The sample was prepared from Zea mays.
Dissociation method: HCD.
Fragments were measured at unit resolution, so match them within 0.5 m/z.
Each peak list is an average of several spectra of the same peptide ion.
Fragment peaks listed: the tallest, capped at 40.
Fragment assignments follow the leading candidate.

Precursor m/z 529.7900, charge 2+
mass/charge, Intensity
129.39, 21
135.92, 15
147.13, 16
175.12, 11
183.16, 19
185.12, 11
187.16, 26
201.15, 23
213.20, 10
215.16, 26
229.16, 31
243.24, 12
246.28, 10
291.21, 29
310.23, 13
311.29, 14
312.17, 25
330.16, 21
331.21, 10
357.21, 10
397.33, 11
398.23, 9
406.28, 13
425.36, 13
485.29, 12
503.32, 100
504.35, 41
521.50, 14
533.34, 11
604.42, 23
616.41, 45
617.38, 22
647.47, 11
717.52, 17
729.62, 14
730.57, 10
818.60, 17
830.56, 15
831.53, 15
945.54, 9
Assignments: 147.13 y1 +K | 291.21 y3 +SG | 406.28 y4 +D | 503.32 y5 +P | 616.41 y6 +L | 729.62 y7 +L | 830.56 y8 +T | 945.54 y9 +D | 229.16 b2 +LD | 330.16 b3 +T | 187.16 y2-NH3 | 485.29 y5-H2O | 312.17 b3-H2O | 425.36 b4-H2O | 201.15 a2 | 504.35 y5 isotope | 617.38 y6 isotope
Possible sequences:
* LDTLLPDSGK, 99%
Modifications: none
Formula: C46H79N11O17
Calculated monoisotopic mass: 1057.5655 Da
Explained intensity: 59%
Bonds covered: 8 of 9
Order not shown by the fragments: S8-G9